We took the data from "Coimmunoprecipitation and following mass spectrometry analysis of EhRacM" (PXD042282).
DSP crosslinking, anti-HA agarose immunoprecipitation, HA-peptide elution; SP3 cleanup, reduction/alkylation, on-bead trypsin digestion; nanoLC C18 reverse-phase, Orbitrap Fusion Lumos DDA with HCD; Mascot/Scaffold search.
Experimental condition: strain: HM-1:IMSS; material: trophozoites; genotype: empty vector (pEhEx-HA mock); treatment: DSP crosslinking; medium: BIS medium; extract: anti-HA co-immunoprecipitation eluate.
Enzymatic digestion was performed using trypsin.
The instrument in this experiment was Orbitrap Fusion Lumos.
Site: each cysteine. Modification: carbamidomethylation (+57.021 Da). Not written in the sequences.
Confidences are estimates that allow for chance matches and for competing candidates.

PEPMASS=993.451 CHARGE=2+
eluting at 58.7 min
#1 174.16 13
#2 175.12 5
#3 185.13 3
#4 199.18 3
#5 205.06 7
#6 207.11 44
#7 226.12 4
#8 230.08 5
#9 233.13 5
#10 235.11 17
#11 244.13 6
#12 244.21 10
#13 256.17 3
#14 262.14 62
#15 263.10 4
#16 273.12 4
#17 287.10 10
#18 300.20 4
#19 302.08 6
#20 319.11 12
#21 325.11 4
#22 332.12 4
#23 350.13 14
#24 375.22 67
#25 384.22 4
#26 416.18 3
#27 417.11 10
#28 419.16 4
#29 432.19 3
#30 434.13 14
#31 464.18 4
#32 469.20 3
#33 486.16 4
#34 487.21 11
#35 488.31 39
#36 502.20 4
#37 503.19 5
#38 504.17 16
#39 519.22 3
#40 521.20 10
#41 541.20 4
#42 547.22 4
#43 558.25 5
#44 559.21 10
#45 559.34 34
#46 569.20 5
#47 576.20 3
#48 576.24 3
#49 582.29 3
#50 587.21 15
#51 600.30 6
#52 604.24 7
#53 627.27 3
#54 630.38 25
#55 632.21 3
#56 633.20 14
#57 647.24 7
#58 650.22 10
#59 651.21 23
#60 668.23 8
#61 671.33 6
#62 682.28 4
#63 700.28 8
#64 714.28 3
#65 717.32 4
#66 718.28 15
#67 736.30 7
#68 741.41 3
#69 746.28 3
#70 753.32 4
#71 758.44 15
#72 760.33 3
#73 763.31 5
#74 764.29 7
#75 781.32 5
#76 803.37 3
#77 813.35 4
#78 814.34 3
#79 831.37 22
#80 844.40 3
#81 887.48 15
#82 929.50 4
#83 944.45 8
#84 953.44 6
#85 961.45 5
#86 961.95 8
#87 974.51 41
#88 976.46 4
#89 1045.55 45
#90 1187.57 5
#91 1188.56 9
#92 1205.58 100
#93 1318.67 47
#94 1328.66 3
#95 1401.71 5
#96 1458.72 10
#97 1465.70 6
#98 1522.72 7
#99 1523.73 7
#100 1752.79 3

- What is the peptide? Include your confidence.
  SFDNGM(ox)ICASEQAAIIDK 99%

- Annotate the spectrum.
  262.14 y2
375.22 y3
488.31 y4
559.34 y5
630.38 y6
758.44 y7
887.48 y8
974.51 y9
1045.55 y10
1205.58 y11
1318.67 y12
1465.70 y13
1522.72 y14
235.11 b2
350.13 b3
464.18 b4
521.20 b5
668.23 b6
781.32 b7
244.13 y2-H2O
741.41 y7-NH3
1187.57 y11-H2O
1188.56 y11-NH3
1401.71 y13-CH4SO
1458.72 y14-CH4SO
332.12 b3-H2O
503.19 b5-H2O
504.17 b5-NH3
604.24 b6-CH4SO
650.22 b6-H2O
651.21 b6-NH3
717.32 b7-CH4SO
763.31 b7-H2O
764.29 b7-NH3
207.11 a2
753.32 a7
961.45 p-CH4SO²⁺
185.13 int(AI)
205.06 int(GM(ox))
230.08 int(DN)
256.17 int(AAI)
263.10 int(FD)
287.10 int(DNG)
319.11 int(NGM(ox))
384.22 int(QAAI)
416.18 int(ASEQ)
432.19 int(NGM(ox)I)
434.13 int(DNGM(ox))
961.95 p-CH4SO²⁺ M+1
1523.73 y14 M+1